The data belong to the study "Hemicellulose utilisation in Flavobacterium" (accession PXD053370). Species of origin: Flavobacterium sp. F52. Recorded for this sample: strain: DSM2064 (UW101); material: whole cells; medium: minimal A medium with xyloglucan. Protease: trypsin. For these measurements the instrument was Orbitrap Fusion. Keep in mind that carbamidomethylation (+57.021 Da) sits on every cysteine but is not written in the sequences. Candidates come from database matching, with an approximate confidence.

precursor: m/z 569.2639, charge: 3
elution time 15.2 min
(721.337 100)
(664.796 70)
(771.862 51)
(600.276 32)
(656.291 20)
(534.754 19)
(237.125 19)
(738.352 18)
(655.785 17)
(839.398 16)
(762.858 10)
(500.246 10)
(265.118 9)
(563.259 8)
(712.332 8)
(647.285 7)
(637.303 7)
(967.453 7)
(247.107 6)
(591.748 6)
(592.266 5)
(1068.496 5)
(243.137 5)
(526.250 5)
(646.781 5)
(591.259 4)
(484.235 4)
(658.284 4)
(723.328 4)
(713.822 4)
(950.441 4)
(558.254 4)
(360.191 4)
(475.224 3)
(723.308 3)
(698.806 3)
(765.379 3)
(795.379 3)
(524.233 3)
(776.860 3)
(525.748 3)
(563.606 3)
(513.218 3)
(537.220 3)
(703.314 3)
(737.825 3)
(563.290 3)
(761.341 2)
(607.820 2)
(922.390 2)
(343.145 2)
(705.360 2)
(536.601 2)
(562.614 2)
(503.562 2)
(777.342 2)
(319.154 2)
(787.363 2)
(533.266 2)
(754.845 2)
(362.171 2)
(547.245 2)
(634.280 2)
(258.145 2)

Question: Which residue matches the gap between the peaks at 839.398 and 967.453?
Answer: They sit 128.055 apart, and that matches glutamine (Q) (residue mass 128.059).

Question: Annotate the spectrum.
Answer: y4 500.246; y5 +H 637.303; y5++ 319.154; y6 +T 738.352; y7 +T 839.398; y8 +Q 967.453; y8++ 484.235; y9 +T 1068.496; y9++ 534.754; y10++ +M 600.276; y11++ +E 664.796; y12++ +I 721.337; y13++ +T 771.862; b2 +YT 265.118; b11++ 647.285; y2-H2O 258.145; y8-H2O++ 475.224; y9-H2O++ 525.748; y11-H2O++ 655.785; y11-NH3++ 656.291; y12-H2O++ 712.332; y13-H2O++ 762.858; b2-H2O 247.107; b3-H2O 360.191; a2 237.125; prec-H2O+++ 563.259

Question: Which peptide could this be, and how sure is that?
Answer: YTIEMTQTTHSHEK (almost certain)

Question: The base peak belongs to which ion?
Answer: The identity of the m/z 721.337 peak is y12++: the last 12 residues (IEMTQTTHSHEK), charge 2+.